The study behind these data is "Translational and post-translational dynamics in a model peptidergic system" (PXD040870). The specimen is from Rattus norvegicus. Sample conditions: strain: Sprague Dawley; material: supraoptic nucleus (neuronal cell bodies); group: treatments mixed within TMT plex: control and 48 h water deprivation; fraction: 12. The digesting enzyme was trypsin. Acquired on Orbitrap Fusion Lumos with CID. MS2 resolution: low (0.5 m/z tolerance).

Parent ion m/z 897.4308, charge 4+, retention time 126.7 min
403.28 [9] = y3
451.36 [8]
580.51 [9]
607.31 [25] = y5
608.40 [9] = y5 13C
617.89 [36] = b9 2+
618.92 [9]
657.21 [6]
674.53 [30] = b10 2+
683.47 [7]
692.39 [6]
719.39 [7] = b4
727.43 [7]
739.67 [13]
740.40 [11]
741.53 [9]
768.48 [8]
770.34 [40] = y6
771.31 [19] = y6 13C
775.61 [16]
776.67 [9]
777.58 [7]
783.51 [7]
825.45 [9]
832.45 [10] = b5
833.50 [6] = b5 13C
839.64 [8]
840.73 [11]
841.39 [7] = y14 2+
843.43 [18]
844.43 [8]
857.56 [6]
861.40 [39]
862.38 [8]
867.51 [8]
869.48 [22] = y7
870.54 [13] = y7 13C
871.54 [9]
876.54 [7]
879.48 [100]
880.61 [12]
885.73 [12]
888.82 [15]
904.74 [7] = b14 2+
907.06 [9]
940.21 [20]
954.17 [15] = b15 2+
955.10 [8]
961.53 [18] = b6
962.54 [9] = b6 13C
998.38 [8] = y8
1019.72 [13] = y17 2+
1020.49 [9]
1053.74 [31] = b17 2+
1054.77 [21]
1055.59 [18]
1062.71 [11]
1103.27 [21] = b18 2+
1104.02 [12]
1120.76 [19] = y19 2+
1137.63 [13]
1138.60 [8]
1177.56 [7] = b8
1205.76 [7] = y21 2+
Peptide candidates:
#1 [TMTpro]-VAEDLESEGLMAEEVQAVQQQEVYGM[Oxidation]MPR - 0.75
#2 [TMTpro]-VAEDLESEGLMAEEVQAVQQQEVYGMM[Oxidation]PR - 0.20